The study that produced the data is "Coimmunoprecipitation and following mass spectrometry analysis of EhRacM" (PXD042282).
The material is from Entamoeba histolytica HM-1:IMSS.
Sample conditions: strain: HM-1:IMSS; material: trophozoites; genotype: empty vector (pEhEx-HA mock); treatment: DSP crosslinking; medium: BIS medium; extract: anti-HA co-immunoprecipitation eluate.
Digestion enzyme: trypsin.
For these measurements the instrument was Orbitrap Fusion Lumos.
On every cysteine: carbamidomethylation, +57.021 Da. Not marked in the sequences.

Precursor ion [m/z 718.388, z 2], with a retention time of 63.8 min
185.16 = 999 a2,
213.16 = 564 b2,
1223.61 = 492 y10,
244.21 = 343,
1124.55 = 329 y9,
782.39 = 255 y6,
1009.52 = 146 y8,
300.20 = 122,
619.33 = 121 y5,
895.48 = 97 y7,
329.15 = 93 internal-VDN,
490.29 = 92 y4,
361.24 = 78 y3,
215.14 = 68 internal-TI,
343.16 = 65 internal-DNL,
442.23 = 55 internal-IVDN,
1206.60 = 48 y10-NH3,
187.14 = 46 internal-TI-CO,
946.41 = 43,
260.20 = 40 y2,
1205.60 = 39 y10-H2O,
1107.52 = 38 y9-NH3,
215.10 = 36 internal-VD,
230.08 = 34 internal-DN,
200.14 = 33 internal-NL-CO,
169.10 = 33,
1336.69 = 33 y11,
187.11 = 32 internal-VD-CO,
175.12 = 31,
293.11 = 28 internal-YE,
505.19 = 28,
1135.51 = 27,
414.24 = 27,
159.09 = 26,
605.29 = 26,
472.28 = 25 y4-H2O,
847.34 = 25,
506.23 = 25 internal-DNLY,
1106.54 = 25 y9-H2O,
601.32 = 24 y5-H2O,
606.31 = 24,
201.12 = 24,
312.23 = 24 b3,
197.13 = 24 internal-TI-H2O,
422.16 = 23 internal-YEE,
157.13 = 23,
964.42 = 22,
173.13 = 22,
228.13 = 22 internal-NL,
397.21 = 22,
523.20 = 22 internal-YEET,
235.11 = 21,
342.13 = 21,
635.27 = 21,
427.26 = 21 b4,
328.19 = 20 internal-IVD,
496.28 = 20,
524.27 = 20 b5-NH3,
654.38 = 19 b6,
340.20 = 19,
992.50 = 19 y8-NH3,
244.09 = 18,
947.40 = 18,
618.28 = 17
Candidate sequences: {"VIVDNLYEETIK": "99%"}
PTMs: none
Theoretical neutral mass: 1434.7606 Da
From protein: Tyrosine kinase, putative (EHI_138750, C4M4I1)
Protein positions: 701-712
Taxon: Entamoeba histolytica
Neutral mass: 1434.761 Da
Order taken from the database: I11-K12